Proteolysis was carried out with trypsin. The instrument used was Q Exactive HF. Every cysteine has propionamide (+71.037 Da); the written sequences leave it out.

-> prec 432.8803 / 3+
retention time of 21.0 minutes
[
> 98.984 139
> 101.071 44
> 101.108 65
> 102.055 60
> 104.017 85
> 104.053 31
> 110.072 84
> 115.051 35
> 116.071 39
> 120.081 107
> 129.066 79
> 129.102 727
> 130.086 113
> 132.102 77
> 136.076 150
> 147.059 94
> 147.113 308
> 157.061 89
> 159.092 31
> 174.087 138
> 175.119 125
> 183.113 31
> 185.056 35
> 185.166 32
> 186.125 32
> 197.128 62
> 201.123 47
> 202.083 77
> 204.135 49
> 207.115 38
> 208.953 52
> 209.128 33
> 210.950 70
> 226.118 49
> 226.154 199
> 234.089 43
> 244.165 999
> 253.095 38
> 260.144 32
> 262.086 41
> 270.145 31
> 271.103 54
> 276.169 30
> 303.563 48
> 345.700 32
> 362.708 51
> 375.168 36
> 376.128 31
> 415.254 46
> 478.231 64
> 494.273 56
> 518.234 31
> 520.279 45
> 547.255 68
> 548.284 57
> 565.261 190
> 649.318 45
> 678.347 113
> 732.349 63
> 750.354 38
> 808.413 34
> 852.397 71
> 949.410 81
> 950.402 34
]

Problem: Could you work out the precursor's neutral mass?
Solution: The m/z less the proton mass (1.00728), all multiplied by 3, is 1295.619 Da.

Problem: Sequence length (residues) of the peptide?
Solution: Its length is 11 residues.

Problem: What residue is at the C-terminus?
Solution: Lysine, K.

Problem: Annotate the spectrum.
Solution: 147.113 = y1 +K; 244.165 = y2 +P; 808.413 = y7; 548.284 = y9^2+ +CI; 202.083 = b2 +NS; 376.128 = b3 +C; 129.102 = y1-18; 130.086 = y1-17; 226.154 = y2-18; 185.056 = b2-17; 518.234 = b9-18^2+; 174.087 = a2; 375.168 = internal-SCI; 478.231 = internal-SFKD; 101.108 = immonium K; 120.081 = immonium F

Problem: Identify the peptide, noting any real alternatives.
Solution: NSCISSFKDPK
How sure: 98%

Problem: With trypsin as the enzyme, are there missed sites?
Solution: n = 1; after K8.

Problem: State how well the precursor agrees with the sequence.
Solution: The deviation from the calculated m/z of 432.8799 is +0.8 ppm.

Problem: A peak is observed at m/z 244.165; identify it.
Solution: m/z 244.165 = y2; the last 2 residues (PK), charge 1+.